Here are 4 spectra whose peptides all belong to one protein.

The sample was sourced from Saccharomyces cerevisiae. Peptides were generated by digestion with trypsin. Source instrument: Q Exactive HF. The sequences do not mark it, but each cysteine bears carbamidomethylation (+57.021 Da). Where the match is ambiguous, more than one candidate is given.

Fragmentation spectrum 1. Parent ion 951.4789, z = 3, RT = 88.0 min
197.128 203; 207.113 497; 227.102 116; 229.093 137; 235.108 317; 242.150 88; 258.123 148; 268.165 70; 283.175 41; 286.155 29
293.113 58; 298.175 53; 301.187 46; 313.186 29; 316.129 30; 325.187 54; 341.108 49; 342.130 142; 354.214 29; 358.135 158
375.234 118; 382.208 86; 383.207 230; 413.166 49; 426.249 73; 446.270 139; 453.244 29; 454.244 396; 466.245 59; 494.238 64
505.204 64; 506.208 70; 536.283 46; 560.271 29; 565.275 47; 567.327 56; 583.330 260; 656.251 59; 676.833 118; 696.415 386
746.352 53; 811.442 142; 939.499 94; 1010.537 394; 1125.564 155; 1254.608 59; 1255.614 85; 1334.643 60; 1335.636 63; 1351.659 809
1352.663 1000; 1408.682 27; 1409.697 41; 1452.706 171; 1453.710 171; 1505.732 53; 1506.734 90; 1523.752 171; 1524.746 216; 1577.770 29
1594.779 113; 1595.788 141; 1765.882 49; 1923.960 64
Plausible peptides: {"AYEPVWAIGTGLAATPEDAQDIHASIR": "very high, 99%"}
Peaks accounted for: 197.128 is int. PV | 207.113 is a2 | 227.102 is int. EP | 235.108 is b2 | 242.150 is int. AIG | 258.123 is int. WA | 286.155 is int. VW | 293.113 is int. YE | 313.186 is int. GLAA | 342.130 is int. PED | 375.234 is y3 | 383.207 is int. PVW | 413.166 is int. PEDA | 446.270 is y4 | 454.244 is int. PVWA | 494.238 is int. QDIH | 560.271 is b5 | 567.327 is int. PVWAI | 583.330 is y5 | 656.251 is int. PEDAQD | 696.415 is y6 | 746.352 is b6 | 811.442 is y7 | 939.499 is y8 | 1010.537 is y9 | 1125.564 is y10 | 1254.608 is y11 | 1255.614 is y11 iso1 | 1334.643 is y12-NH3 | 1335.636 is y12-NH3 iso1 | 1351.659 is y12 | 1352.663 is y12 iso1 | 1452.706 is y13 | 1453.710 is y13 iso1 | 1505.732 is y14-H2O | 1506.734 is y14-H2O iso1 | 1523.752 is y14 | 1524.746 is y14 iso1 | 1594.779 is y15 | 1595.788 is y15 iso1

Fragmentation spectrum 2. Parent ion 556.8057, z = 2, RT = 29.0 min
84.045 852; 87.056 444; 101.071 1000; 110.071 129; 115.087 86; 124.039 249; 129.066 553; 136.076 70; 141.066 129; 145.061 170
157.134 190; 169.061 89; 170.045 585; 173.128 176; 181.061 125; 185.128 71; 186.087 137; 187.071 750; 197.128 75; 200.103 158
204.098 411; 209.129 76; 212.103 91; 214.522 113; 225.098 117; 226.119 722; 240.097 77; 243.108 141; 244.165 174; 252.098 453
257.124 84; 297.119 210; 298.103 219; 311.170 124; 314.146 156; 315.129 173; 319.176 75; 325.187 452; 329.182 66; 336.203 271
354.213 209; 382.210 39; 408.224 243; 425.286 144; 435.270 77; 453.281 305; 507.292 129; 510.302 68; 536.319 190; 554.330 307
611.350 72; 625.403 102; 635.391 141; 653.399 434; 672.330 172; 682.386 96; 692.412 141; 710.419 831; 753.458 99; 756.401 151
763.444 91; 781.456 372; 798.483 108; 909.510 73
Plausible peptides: {"KPQVTVGAQNA": "very high, 99%"}
Peaks accounted for: 84.045 is Q-NH3 immonium | 87.056 is N immonium | 101.071 is Q immonium | 186.087 is y2-H2O | 187.071 is y2-NH3 | 204.098 is y2 | 209.129 is b2-NH3 | 257.124 is int. GAQ | 311.170 is int. QVT-H2O | 314.146 is y3-H2O | 315.129 is y3-NH3 | 325.187 is int. PQV | 329.182 is int. QVT | 336.203 is b3-H2O | 354.213 is b3 | 425.286 is a4 | 435.270 is b4-H2O | 453.281 is b4 | 536.319 is b5-H2O | 554.330 is b5 | 625.403 is a6 | 635.391 is b6-H2O | 653.399 is b6 | 692.412 is b7-H2O | 710.419 is b7 | 753.458 is a8 | 763.444 is b8-H2O | 781.456 is b8 | 909.510 is b9

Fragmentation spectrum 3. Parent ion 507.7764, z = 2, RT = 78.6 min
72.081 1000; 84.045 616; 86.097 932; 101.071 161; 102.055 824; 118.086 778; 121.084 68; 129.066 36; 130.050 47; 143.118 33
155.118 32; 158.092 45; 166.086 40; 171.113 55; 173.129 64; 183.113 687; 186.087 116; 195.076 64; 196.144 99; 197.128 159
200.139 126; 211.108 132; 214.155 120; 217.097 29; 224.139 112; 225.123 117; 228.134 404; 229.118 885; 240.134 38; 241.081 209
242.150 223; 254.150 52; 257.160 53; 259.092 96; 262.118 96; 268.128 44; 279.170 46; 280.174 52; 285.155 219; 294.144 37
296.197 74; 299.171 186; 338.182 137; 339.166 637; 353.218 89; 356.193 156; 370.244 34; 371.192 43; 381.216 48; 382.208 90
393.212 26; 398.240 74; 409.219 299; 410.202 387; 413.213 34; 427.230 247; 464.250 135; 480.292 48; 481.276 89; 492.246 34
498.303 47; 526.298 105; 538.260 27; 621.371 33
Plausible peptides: {"QLNAVLEEV": "very high, 98%"}
Peaks accounted for: 72.081 is V immonium | 84.045 is E-H2O immonium | 86.097 is L/I immonium | 101.071 is a1 | 102.055 is E immonium | 118.086 is y1 | 143.118 is int. AV-CO | 158.092 is int. NA-CO | 171.113 is int. AV | 186.087 is int. NA | 200.139 is int. LN-CO | 214.155 is a2 | 224.139 is b2-H2O | 225.123 is b2-NH3 | 228.134 is int. LN | 229.118 is y2-H2O | 241.081 is int. EE-H2O | 242.150 is b2 | 259.092 is int. EE | 285.155 is int. NAV | 299.171 is int. LNA | 338.182 is b3-H2O | 339.166 is b3-NH3 | 356.193 is b3 | 398.240 is int. LNAV | 409.219 is b4-H2O | 410.202 is b4-NH3 | 427.230 is b4 | 498.303 is a5 | 526.298 is b5 | 621.371 is b6-H2O

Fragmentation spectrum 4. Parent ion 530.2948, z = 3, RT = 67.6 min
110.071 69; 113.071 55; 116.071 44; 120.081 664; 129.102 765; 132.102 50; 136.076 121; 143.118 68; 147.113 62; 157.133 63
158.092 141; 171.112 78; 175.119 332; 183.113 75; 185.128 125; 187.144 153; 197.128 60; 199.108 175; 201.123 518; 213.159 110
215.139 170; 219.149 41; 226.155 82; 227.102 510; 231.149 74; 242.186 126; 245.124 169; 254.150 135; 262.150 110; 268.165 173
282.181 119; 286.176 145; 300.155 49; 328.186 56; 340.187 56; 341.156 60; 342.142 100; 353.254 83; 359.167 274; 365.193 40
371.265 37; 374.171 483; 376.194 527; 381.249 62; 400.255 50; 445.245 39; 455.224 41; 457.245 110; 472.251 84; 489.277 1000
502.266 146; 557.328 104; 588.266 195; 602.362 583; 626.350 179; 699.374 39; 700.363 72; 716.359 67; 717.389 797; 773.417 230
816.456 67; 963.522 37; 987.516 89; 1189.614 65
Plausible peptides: {"ASLKPEFVDIINSR": "very high, 98%"}
Peaks accounted for: 120.081 is F immonium | 158.092 is y1-NH3 | 175.119 is y1 | 183.113 is int. SL-H2O | 199.108 is int. PE-CO | 201.123 is int. SL | 226.155 is int. KP | 227.102 is int. PE | 242.186 is int. LK | 245.124 is y2-NH3 | 254.150 is b3-H2O | 262.150 is y2 | 328.186 is int. VDI | 359.167 is y3-NH3 | 374.171 is int. PEF | 376.194 is y3 | 400.255 is b4 | 472.251 is y4-NH3 | 489.277 is y4 | 502.266 is int. KPEF | 588.266 is int. PEFVD | 602.362 is y5 | 626.350 is b6 | 699.374 is y6-H2O | 700.363 is y6-NH3 | 717.389 is y6 | 773.417 is b7 | 816.456 is y7 | 963.522 is y8 | 987.516 is b9 | 1189.614 is y10

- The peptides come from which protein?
  Triosephosphate isomerase (TPI1, P00942).

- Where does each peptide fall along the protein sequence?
  KPQVTVGAQNA (56-66), QLNAVLEEV (146-154), AYEPVWAIGTGLAATPEDAQDIHASIR (163-189), ASLKPEFVDIINSR (234-247).

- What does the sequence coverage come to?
  Coverage by residue: 61 of 248 (25%).